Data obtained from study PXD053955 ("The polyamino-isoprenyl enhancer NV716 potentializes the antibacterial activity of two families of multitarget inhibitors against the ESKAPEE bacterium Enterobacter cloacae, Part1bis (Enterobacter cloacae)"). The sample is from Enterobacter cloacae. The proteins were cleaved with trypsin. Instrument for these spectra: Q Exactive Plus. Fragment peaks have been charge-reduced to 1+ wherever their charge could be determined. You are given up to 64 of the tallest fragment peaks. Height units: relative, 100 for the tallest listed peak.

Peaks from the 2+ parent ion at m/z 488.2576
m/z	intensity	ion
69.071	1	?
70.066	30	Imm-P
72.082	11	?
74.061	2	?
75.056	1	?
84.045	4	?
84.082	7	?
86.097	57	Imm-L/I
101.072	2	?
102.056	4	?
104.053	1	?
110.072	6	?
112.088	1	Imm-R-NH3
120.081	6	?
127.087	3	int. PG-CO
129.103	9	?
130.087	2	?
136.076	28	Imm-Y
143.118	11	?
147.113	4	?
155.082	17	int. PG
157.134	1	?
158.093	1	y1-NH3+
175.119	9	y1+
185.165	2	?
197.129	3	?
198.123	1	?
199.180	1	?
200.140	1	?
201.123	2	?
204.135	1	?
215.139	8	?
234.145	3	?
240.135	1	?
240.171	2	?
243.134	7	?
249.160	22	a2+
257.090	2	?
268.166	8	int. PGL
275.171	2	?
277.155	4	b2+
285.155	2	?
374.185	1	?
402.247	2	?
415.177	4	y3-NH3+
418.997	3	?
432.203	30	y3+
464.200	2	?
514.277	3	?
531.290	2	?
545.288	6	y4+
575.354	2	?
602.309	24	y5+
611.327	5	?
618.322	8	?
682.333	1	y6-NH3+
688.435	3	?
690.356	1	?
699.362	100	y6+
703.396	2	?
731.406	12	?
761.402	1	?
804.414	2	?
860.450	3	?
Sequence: LYPGLPC(cam)R [firm]
Monoisotopic mass: 974.5008 Da; Share of listed intensity explained: 68%; Bonds covered: 5 of 7; Organism: Enterobacter cloacae; Precursor neutral mass: 974.501 Da; Order not shown by the fragments: L1-Y2, P6-C7